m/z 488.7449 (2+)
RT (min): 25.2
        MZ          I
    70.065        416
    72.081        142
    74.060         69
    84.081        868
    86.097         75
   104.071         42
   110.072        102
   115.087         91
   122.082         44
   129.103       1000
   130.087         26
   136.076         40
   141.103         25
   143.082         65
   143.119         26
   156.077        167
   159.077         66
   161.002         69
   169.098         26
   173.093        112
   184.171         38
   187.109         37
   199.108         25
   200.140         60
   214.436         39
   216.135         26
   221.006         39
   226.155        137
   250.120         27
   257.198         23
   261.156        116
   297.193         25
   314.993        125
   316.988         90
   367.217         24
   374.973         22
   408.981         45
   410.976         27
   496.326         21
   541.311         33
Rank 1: SANYSKAVH - 0.85 or anything else - 0.15
Molecular formula: C42H65N13O14 | Error: -2.2 ppm | Share of listed intensity explained: 32% | Cleavages seen: 3 of 8 | From protein: Triple functional domain protein (TRIO, O75962) | Species: Homo sapiens | Measured neutral mass: 975.475 Da | Stretches of unproven order: S1-A2, N3-Y4, S5-V8
Peak labels: immonium V = 72.08, immonium K-NH3 = 84.08, immonium H = 110.07, immonium Y = 136.08, y(1) = 156.08, b(2) = 159.08, y(5) = 541.31

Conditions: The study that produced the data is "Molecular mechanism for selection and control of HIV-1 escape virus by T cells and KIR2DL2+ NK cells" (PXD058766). Species listed for the study: Homo sapiens and Human immunodeficiency virus 1. No enzymatic digestion preceded the measurement of these peptides. The peptides were measured on Q Exactive HF.